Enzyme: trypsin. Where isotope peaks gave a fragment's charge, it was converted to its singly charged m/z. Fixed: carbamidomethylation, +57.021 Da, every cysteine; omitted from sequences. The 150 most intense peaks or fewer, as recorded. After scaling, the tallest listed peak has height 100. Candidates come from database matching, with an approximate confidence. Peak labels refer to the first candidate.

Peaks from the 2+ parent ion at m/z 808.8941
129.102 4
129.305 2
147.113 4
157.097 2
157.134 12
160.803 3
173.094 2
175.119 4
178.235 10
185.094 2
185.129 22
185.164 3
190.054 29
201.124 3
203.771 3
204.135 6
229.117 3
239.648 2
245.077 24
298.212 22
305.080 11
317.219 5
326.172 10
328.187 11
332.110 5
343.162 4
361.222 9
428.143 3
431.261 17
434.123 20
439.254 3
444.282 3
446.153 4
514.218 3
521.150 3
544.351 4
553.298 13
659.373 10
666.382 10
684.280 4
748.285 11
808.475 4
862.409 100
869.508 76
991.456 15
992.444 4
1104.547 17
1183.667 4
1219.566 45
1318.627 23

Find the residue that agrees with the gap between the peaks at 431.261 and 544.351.
With a residue mass of 113.084, leucine or isoleucine (L/I) matches the gap of 113.090.

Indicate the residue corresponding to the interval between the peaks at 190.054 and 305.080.
Spacing 115.026 -> aspartate (D), residue mass 115.027.

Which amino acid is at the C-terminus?
Lysine, written K.

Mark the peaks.
129.102 -> y1-H2O; 147.113 -> y1; 190.054 -> b1; 204.135 -> y2; 305.080 -> b2; 317.219 -> y3; 326.172 -> int(PID); 332.110 -> int(DES); 343.162 -> int(DIN); 431.261 -> y4; 434.123 -> b3; 439.254 -> int(IPID); 446.153 -> int(DESN); 521.150 -> b4; 544.351 -> y5; 553.298 -> int(PIDIN); 659.373 -> y6; 666.382 -> int(PIDINI); 684.280 -> b6-CH4SO; 748.285 -> b6; 869.508 -> y8; 1183.667 -> y11

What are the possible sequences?
[+42.0106]-M[+15.9949]DESNIPIDINIGK, probability 0.99

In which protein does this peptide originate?
CDK5RAP3-like protein (LOC118269990, A0A9R0D600, Spodoptera frugiperda), residues 1 to 14 (shared; other genes: 2).

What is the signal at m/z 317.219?
m/z 317.219 is labelled y3, which refers to the last 3 residues (IGK), charge 1+.

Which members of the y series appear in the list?
y1, y2, y3, y4, y5, y6, y8 and y11.

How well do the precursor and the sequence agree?
That is an error of -1.7 ppm, since the calculated m/z is 808.8954.